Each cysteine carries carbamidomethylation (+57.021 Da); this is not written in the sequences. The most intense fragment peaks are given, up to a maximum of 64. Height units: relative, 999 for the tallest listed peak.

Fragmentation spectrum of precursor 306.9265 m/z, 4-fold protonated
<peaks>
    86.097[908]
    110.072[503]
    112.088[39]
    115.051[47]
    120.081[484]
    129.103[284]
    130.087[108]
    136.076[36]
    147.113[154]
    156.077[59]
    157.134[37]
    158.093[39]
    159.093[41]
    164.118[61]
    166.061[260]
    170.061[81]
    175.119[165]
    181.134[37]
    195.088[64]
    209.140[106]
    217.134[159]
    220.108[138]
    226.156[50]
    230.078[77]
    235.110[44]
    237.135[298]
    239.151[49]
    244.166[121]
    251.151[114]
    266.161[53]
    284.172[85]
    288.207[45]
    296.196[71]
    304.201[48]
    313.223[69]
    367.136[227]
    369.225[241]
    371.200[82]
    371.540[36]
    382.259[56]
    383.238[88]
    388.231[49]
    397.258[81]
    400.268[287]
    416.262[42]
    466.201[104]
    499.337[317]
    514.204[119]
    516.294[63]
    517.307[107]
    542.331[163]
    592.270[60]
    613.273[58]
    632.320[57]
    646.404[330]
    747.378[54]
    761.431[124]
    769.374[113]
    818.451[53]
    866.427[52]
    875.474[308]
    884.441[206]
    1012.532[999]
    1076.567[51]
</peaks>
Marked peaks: 147.113 is y1; 244.166 is y2; 400.268 is y3; 499.337 is y4; 646.404 is y5; 761.431 is y6; 818.451 is y7; 875.474 is y8; 1012.532 is y9; 129.103 is y1-H2O; 130.087 is y1-NH3; 226.156 is y2-H2O; 382.259 is y3-H2O; 383.238 is y3-NH3; 115.051 is GG internal; 195.088 is HG internal; 209.140 is VH-CO internal; 230.078 is GGD internal; 237.135 is VH internal; 367.136 is HGGD internal; 86.097 is imm. L/I; 110.072 is imm. H; 112.088 is imm. R-NH3; 120.081 is imm. F
ID: IVHGGDFVRPK
Chance of being right: 0.99
Next best: none in contention
Modified residues: none | Molecular formula: C56H89N17O14 | Calculated mass: 1223.6775 Da | Precursor error: -0.5 ppm | Share of listed intensity explained: 64% | Bond coverage: 9 of 10 | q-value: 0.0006 | From protein: Probable acetate kinase (SMACR_04303, A0A8S8ZY34) | Location: 123-133 | Measured neutral mass: 1223.677 Da

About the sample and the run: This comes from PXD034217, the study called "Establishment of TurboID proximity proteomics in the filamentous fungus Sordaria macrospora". Origin (species): Sordaria macrospora. Recorded for this sample: material: mycelium; medium: Sordaria Westergaard's medium with 50 nM biotin and 40 mg/L arginine; time: 4 days growth; treatment: biotin boost 10 µM, 30 min; extract: biotin affinity purification (Strep-Tactin). Cleavage enzyme: trypsin. Recorded on Q Exactive HF. Peaks come from MaxQuant's processed lists, in which most multiply charged fragments are given as 1+.